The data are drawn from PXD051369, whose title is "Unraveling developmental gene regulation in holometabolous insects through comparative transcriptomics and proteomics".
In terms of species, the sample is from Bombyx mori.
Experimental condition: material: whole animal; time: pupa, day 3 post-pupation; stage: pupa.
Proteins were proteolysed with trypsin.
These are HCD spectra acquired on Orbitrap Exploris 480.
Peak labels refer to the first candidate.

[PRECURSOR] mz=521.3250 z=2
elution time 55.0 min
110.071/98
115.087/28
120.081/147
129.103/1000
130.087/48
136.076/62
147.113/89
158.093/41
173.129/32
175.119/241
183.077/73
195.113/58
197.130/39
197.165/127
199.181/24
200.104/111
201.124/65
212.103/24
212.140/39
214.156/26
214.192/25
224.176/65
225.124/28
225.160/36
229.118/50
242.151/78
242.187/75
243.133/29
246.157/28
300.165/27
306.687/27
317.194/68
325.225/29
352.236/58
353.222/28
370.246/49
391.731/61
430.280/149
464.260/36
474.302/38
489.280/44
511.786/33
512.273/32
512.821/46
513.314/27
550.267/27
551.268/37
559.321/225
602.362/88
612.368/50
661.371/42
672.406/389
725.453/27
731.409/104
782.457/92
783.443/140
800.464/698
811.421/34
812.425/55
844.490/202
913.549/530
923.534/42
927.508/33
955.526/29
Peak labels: y1 at 175.119 | y2 at 246.157 | y3 at 317.194 | y4 at 430.280 | y5 at 559.321 | y6 at 672.406 | y7 at 800.464 | y8 at 913.549 | b2 at 242.187 | b3 at 370.246 | b5 at 612.368 | b5++ at 306.687 | b6 at 725.453 | y1-NH3 at 158.093 | y3-NH3 at 300.165 | y7-H2O at 782.457 | y7-NH3 at 783.443 | y7-H2O++ at 391.731 | b2-H2O at 224.176 | b2-NH3 at 225.160 | b3-H2O at 352.236 | b3-NH3 at 353.222 | a2 at 214.192 | internal-LQ-CO at 214.156 | internal-LE-H2O at 225.124 | internal-LQ at 242.151 | internal-LE at 243.133
Peptide matches:
1. KLQLEIAAR (secure)
PTMs: none; Molecular formula: C46H84N14O13; Cleavages seen: 8 of 8; Observed mass: 1040.635 Da